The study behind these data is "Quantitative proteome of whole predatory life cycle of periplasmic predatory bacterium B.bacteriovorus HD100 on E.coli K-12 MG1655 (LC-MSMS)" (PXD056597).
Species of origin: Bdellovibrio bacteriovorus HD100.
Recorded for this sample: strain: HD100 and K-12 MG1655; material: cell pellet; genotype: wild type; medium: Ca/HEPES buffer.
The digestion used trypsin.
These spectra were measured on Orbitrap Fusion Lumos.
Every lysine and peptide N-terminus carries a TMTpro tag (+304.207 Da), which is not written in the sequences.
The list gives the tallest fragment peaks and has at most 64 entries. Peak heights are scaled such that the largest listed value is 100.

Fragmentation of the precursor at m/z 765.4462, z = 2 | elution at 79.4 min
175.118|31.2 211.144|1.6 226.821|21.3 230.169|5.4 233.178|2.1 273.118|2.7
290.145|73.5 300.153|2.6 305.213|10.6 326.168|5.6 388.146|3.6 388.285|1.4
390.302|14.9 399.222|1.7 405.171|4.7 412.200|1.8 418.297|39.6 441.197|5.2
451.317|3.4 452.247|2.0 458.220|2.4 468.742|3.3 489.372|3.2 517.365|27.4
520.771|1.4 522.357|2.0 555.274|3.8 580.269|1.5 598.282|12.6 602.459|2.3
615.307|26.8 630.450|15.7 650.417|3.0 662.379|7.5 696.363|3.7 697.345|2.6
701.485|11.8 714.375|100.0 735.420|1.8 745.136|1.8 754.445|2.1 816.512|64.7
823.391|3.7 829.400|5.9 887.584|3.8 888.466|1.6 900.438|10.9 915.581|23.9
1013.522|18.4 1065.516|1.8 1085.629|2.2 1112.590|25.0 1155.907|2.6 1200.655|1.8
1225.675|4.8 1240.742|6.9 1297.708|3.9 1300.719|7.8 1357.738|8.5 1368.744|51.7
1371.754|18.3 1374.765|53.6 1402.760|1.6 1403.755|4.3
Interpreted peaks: y1 +R at 175.118; y2 +D at 290.145; y3 +D at 405.171; y5 +PL at 615.307; y6 +V at 714.375; y7 +D at 829.400; y8 +A at 900.438; y9 +L at 1013.522; y10 +V at 1112.590; b1 +L at 418.297; b2 +V at 517.365; b3 +L at 630.450; b4 +A at 701.485; b5 +D at 816.512; b6 +V at 915.581; b9 +PLD at 1240.742; y2-17 at 273.118; y3-17 at 388.146; y5-17 at 598.282; y6-18 at 696.363; y6-17 at 697.345; a1 at 390.302; a2 at 489.372; a3 at 602.459; a6 at 887.584; PL internal at 211.144; LAD internal at 300.153; PLD internal at 326.168; VLAD internal at 399.222; PLDD internal at 441.197; tag ion at 305.213
Proposed sequence: LVLADVPLDDR, near certain, 99%
Modified residues: only the fixed ones
Formula: C62[13C]7H117N15[15N]2O21
Theoretical neutral mass: 1528.8785 Da
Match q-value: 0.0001
Source protein: Alanine--tRNA ligase (alaS, P61698)
Species: Bdellovibrio bacteriovorus
Neutral mass: 1528.878 Da